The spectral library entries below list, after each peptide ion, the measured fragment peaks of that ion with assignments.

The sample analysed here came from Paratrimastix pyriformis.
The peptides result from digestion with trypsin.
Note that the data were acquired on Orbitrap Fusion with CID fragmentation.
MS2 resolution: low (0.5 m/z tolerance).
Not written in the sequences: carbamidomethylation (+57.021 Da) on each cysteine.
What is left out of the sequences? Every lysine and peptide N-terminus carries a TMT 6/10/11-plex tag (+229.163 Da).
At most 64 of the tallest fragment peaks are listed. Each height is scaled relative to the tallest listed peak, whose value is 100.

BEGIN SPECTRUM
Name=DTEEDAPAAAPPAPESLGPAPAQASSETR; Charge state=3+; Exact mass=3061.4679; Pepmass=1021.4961
|Mass|RA|label|
|---|---|---|
|445.85|1||
|473.79|1||
|492.24|2||
|494.44|1||
|529.81|2|b8²⁺|
|557.98|3|y11²⁺|
|565.32|6|b9²⁺|
|579.23|3|y5|
|586.28|3||
|601.00|7||
|650.05|2||
|674.26|4||
|675.30|1||
|686.55|2||
|692.28|2||
|749.34|4||
|750.34|2||
|778.33|2||
|799.76|14|y16²⁺|
|819.36|3|b5|
|820.32|2|b5 isotope|
|890.44|11|b6|
|891.55|3|b6 isotope|
|917.53|4||
|918.45|2||
|923.29|3||
|931.92|59|y19²⁺|
|932.67|100||
|934.67|2||
|946.47|9|y9 or b17²⁺|
|947.57|5||
|967.40|9|y20²⁺|
|968.25|15||
|974.93|2||
|1002.95|2|y21²⁺|
|1003.75|3||
|1058.47|3|b8|
|1059.43|2|b8 isotope|
|1087.60|9||
|1114.69|7|y11|
|1115.72|4|y11 isotope|
|1129.60|11|b9|
|1130.60|6|b9 isotope|
|1171.68|11|y12|
|1172.58|7|y12 isotope|
|1173.65|2||
|1182.63|1||
|1199.97|5||
|1200.70|73|b10|
|1201.66|33|b10 isotope|
|1202.75|11||
|1204.34|1||
|1243.04|2||
|1284.78|1|y13|
|1465.87|6|b13|
|1466.80|4|b13 isotope|
|1467.78|1||
|1597.87|3|y16|
|1598.87|3|y16 isotope|
|1863.10|4|y19|
|1864.11|4|y19 isotope|
|1865.35|2||
|1892.13|1||
|1893.14|1||
END SPECTRUM
Match confidence: secure, 99%

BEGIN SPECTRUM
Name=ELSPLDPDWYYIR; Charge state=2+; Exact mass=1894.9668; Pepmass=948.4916
|Mass|RA|label|
|---|---|---|
|331.22|5|a1|
|359.21|9|b1|
|444.28|3|a2|
|472.31|8|b2|
|473.29|2|b2 isotope|
|520.30|7||
|531.42|2|a3|
|541.02|2||
|559.30|17|b3|
|560.27|8|b3 isotope|
|591.25|2||
|614.38|2|y4|
|687.01|2||
|692.89|6||
|743.11|2||
|769.36|3||
|770.46|2||
|800.39|41|y5|
|801.42|34||
|802.72|3||
|832.21|4||
|855.82|21||
|866.54|2|b6-H2O|
|867.77|2||
|883.57|2||
|884.48|100|b6|
|885.56|66|b6 isotope|
|886.84|6||
|899.28|7||
|911.89|9||
|935.76|3||
|936.51|2||
|939.77|3||
|968.12|2||
|1012.52|80|y7|
|1013.60|95||
|1015.05|3||
|1015.79|2||
|1026.55|3||
|1029.87|2||
|1033.31|4||
|1057.11|3||
|1080.71|17||
|1096.63|20|b8|
|1097.64|17|b8 isotope|
|1098.48|2||
|1116.12|2||
|1116.96|2||
|1127.44|2|y8|
|1128.49|2|y8 isotope|
|1139.63|2||
|1194.65|7||
|1195.48|2||
|1283.55|6||
|1337.77|6|y10|
|1338.81|15||
|1424.83|3|y11|
|1425.82|8||
|1537.77|2|y12|
|1538.99|5||
|1609.84|3||
|1722.96|2||
|1741.90|2||
|1743.09|4||
END SPECTRUM
Match confidence: secure, 99%

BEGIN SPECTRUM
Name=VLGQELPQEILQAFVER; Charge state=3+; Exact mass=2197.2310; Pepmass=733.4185
|Mass|RA|label|
|---|---|---|
|226.18|2||
|304.23|8|y2|
|355.20|11||
|356.11|3||
|378.83|2||
|385.20|1||
|403.24|17|y3|
|404.23|5|y3 isotope|
|435.43|2||
|440.33|1||
|442.37|2|b2|
|468.20|4||
|469.17|2||
|532.20|2||
|548.68|2||
|550.31|25|y4|
|551.42|9|y4 isotope|
|552.91|2||
|562.23|2||
|571.31|2||
|581.26|2||
|603.34|2||
|612.56|44|b9²⁺|
|621.28|16|y5|
|622.34|7|y5 isotope|
|627.28|2|b4|
|654.93|3||
|656.93|8||
|665.68|62|y11²⁺|
|669.21|64|b10²⁺|
|709.40|3||
|710.56|1||
|712.88|2|y12-H2O²⁺|
|722.53|8||
|725.13|2||
|749.34|18|y6|
|750.47|9|y6 isotope|
|756.42|10|b5|
|757.44|4|b5 isotope|
|780.53|2||
|789.94|4|b12²⁺|
|799.37|2||
|825.33|100|b13²⁺|
|827.47|3||
|862.51|13|y7|
|863.50|7|y7 isotope|
|869.56|45|b6|
|870.68|23|b6 isotope|
|884.59|2||
|898.94|29|b14²⁺|
|900.15|2||
|947.95|3||
|948.76|20||
|975.55|4|y8|
|976.47|4||
|1012.62|2||
|1013.34|2||
|1104.63|2|y9|
|1105.72|2||
|1224.71|3||
|1329.81|5|y11|
|1330.80|5|y11 isotope|
|1331.71|2||
|1338.01|1||
END SPECTRUM
Match confidence: secure, 99%